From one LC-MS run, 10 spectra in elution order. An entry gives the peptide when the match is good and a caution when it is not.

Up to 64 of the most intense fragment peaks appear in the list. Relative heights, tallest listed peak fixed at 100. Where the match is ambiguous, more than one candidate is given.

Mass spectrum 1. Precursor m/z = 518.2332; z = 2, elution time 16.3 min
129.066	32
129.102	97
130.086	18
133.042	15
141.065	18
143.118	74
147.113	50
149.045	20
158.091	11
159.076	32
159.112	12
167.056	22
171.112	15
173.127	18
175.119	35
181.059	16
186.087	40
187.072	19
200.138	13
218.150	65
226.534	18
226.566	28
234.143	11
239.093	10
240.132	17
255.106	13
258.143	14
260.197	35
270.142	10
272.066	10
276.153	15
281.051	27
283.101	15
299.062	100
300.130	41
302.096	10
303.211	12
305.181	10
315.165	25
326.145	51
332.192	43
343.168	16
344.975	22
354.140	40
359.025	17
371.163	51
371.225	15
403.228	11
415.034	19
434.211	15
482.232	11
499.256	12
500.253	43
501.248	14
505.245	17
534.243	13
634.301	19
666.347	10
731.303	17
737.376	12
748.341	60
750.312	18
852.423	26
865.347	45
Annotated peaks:
- a2, 143.12
- y7, 865.35
- y1, 175.12
- y6, 750.31
- b2, 171.11
- a3, 258.14
- y4, 534.24
- y1-NH3, 158.09
Assignment: GIDSETEER
Estimated confidence: 65%
Could also be: other, probability 35%

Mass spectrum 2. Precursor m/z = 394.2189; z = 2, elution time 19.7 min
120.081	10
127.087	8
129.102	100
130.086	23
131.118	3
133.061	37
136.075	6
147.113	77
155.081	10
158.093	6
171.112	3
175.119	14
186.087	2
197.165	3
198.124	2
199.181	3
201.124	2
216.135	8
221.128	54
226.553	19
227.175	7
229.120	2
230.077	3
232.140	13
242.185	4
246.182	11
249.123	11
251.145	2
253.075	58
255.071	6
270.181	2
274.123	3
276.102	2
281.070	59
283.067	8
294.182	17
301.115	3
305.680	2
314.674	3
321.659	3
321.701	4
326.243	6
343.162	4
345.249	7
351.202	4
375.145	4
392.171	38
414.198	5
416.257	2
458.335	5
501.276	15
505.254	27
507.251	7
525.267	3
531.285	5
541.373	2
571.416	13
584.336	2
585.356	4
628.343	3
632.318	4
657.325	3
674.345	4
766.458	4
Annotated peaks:
- y1, 133.06
- b2, 242.19
- y6, 674.35
- y3-NH3, 301.12
- y6-NH3, 657.33
- y2-H2O, 186.09
- b5, 584.34
Assignment: LKIDNAN
Estimated confidence: 50%
Could also be: other, probability 50%

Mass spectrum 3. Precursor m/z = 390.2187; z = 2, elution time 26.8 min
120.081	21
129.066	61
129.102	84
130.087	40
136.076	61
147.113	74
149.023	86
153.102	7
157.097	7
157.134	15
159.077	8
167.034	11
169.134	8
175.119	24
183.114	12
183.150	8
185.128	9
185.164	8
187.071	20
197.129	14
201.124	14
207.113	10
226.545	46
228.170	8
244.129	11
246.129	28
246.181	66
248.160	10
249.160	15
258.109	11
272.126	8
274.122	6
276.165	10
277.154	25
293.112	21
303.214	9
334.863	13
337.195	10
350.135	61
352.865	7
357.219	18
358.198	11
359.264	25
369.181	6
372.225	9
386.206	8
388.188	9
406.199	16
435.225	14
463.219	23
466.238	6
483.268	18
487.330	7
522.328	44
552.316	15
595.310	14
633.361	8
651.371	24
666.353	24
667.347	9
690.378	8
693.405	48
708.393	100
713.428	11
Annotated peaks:
- y6, 708.39
- y1-H2O, 129.10
- y1, 147.11
- y2, 246.18
- imm Y, 136.08
- b2, 129.07
- internal-GEY, 350.14
- y4, 522.33
- y1-NH3, 130.09
- y3, 359.26
- y5, 651.37
- internal-GEYL, 463.22
- internal-EYL, 406.20
- b3, 258.11
- internal-EYL-H2O, 388.19
- y6-H2O, 690.38
- y5-H2O, 633.36
- y2-H2O, 228.17
Assignment: AGEYLVK
Estimated confidence: 99%
Modifications: none; Theoretical neutral mass: 778.4225 Da; Protein's organism: Fervidobacterium pennivorans

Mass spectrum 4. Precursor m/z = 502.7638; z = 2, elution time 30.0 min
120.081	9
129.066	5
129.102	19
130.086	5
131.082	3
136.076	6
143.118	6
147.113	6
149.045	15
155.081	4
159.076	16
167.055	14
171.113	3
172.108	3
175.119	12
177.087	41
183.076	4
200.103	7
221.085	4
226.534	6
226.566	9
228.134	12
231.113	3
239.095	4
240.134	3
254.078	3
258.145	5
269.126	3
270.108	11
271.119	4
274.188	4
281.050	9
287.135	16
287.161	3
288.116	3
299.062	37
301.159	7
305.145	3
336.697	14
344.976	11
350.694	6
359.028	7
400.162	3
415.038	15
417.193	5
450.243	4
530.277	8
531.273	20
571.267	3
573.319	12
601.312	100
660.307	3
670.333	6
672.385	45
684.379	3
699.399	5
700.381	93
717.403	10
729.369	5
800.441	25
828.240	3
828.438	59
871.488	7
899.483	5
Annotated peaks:
- b5, 601.31
- b6, 700.38
- b7, 828.44
- a6, 672.39
- y2, 177.09
- a7, 800.44
- y2-H2O, 159.08
- y3-H2O, 287.14
- internal-VQ, 228.13
- a5, 573.32
- b4, 530.28
- b5(2+), 301.16
- internal-QA, 200.10
- b6(2+), 350.69
- internal-AV-CO, 143.12
- b8, 899.48
- b3, 417.19
- b2-NH3, 271.12
- b8(2+), 450.24
- internal-QA-CO, 172.11
- y3-NH3, 288.12
- b3-NH3, 400.16
- y3, 305.15
- internal-AV, 171.11
Assignment: MRELAVQAS
Estimated confidence: 99%
Modifications: none; Theoretical neutral mass: 1003.5121 Da

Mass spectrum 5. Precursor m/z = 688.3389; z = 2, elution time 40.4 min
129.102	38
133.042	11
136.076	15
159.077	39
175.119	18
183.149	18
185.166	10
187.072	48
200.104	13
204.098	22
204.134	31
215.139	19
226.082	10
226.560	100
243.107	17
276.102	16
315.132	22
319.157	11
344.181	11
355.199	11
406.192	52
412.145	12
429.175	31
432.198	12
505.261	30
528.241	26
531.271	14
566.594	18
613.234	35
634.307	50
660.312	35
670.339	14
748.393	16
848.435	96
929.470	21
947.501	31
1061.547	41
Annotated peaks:
- y8, 848.44
- y4, 406.19
- y6, 634.31
- b2, 187.07
- y10, 1061.55
- a2, 159.08
- y1-H2O, 129.10
- y2, 204.13
- b4, 429.18
- y9, 947.50
- y5, 505.26
- b5, 528.24
- b3, 315.13
- internal-TI, 215.14
- internal-QN, 243.11
- y10(2+), 531.27
- internal-AQ, 200.10
- b4-NH3, 412.15
- internal-TIE, 344.18
- y3, 319.16
Assignment: DAQNVTIEVSDGK
Estimated confidence: 99%
Modifications: none; Theoretical neutral mass: 1374.6627 Da; Protein's organism: Fervidobacterium pennivorans

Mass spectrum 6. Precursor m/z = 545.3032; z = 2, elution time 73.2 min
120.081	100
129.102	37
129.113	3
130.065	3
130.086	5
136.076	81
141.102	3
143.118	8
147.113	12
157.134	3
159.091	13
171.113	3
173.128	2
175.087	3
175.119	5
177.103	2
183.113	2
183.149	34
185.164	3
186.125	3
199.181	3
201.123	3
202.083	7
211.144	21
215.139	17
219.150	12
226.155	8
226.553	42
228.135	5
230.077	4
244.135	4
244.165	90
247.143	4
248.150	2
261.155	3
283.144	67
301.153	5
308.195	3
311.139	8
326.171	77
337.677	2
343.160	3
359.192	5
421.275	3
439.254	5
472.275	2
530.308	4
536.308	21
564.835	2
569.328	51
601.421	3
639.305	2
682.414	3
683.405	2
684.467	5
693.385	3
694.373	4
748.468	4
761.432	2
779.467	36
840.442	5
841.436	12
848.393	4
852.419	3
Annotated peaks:
- imm F, 120.08
- y2, 244.17
- imm Y, 136.08
- internal-PLD, 326.17
- a2, 283.14
- y5, 569.33
- y1-H2O, 129.10
- y7, 779.47
- internal-PL-CO, 183.15
- internal-PLPLD, 536.31
- internal-PL, 211.14
- y1, 147.11
- b2, 311.14
- y2-H2O, 226.16
- y3, 359.19
- y1-NH3, 130.09
- internal-LPLD, 439.25
- y6, 682.41
- internal-PLP, 308.20
- y4, 472.28
Assignment: FYPLPLDPK
Estimated confidence: 99%
Modifications: none; Theoretical neutral mass: 1088.5906 Da; Protein's organism: Fervidobacterium pennivorans

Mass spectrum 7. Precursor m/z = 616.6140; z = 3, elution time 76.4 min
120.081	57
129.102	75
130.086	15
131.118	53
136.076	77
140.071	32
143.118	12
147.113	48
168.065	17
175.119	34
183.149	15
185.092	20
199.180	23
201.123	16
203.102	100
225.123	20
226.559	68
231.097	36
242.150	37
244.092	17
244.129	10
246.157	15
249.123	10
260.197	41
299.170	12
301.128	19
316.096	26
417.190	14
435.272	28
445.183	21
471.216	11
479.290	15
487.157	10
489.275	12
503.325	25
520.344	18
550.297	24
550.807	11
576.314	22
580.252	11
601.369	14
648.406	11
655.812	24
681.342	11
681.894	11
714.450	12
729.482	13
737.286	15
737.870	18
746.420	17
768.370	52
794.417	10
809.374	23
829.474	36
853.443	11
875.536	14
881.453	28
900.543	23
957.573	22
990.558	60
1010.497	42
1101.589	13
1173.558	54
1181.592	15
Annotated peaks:
- a2, 203.10
- imm Y, 136.08
- imm F, 120.08
- y9, 1173.56
- y6, 768.37
- y8, 1010.50
- b2, 231.10
- y1, 175.12
- y7, 881.45
- y3, 435.27
- y10(2+), 655.81
- y4, 550.30
- y13(2+), 809.37
- internal-SGYH, 445.18
- y5, 681.34
Assignment: TESGYHYEISMDFLR
Estimated confidence: 99%
Modifications: none; Theoretical neutral mass: 1846.8196 Da; Protein's organism: Fervidobacterium pennivorans

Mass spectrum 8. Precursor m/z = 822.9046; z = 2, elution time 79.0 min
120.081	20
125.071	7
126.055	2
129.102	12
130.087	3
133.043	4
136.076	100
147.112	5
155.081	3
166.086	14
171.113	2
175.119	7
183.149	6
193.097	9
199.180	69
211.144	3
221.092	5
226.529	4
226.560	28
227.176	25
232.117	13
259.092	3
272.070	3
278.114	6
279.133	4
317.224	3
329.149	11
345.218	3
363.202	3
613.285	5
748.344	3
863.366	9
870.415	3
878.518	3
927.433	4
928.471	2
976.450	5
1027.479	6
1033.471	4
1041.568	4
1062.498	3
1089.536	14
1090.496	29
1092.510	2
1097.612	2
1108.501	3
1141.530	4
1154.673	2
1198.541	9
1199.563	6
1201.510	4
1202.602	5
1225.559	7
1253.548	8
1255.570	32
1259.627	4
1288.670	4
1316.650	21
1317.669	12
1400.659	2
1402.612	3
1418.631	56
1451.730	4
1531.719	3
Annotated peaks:
- imm Y, 136.08
- a2, 199.18
- y13, 1418.63
- y12, 1255.57
- b2, 227.18
- b13, 1316.65
- imm F, 120.08
- b10, 1089.54
- y1, 166.09
- y2, 329.15
- y11, 1198.54
- internal-YG-CO, 193.10
- internal-YGG, 278.11
- y9, 1027.48
- internal-YG, 221.09
- b11, 1202.60
- b12, 1259.63
- a13, 1288.67
- y10, 1141.53
- y14, 1531.72
- internal-LG, 171.11
Assignment: LIYGGNAREDLGGYF
Estimated confidence: 99%
Modifications: none; Theoretical neutral mass: 1643.7944 Da; Protein's organism: Fervidobacterium pennivorans

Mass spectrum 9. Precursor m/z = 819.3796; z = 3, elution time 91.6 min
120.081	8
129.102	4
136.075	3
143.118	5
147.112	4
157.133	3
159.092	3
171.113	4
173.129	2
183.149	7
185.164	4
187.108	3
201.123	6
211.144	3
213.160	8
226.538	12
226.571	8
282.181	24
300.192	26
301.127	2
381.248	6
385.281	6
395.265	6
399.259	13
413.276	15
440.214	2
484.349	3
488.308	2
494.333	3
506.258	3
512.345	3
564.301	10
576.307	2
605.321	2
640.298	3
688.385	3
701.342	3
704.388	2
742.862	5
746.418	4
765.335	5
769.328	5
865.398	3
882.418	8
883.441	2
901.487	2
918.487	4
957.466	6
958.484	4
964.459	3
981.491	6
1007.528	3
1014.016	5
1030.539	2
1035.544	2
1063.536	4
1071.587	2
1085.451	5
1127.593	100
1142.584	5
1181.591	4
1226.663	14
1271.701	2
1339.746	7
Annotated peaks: none
Assignment: no peptide assigned

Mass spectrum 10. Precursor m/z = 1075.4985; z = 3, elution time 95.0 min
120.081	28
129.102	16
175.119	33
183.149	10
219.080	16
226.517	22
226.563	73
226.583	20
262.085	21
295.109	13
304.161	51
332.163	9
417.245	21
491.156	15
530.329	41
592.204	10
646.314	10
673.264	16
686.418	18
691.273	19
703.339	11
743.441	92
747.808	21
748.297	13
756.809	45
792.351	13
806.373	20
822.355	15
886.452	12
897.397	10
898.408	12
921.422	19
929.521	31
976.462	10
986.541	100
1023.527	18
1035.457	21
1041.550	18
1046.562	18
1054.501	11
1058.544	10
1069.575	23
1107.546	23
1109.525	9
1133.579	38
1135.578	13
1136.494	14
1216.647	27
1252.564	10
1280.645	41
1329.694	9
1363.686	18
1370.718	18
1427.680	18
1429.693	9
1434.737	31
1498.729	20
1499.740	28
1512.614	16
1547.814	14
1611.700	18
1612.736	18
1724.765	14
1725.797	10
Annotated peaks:
- y2, 304.16
- b14(2+), 756.81
- y4, 530.33
- y1, 175.12
- y13 iso1, 1499.74
- imm F, 120.08
- y3, 417.25
- b14-H2O(2+), 747.81
- b2, 262.09
- y13, 1498.73
- b6, 691.27
- y12, 1427.68
- b14, 1512.61
- b6-H2O, 673.26
- b4, 491.16
- b10, 1136.49
- b16, 1724.77
- b14-NH3(2+), 748.30
- b17(2+), 898.41
- b5, 592.20
Assignment: TC[Carbamidomethyl]NDTVSKETSSSDVIAMFMSWGGTLIER as its M+2 isotope
Estimated confidence: 99%
Modifications: carbamidomethylation on C2; Theoretical neutral mass: 3221.4679 Da

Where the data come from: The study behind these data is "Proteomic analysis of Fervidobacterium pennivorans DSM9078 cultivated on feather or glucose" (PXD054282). Source organism: Fervidobacterium pennivorans DSM 9078. The study asks which enzymes the thermophilic anaerobe Fervidobacterium pennivorans DSM 9078 uses to degrade chicken feather keratin. Cells were grown with feather or glucose as the sole carbon source, and both the cellular proteome and the exoproteome were analysed by label-free shotgun proteomics. Conditions of this sample: strain: DSM 9078; genome: CP003260. Digest: trypsin. Spectra from Orbitrap Exploris 480.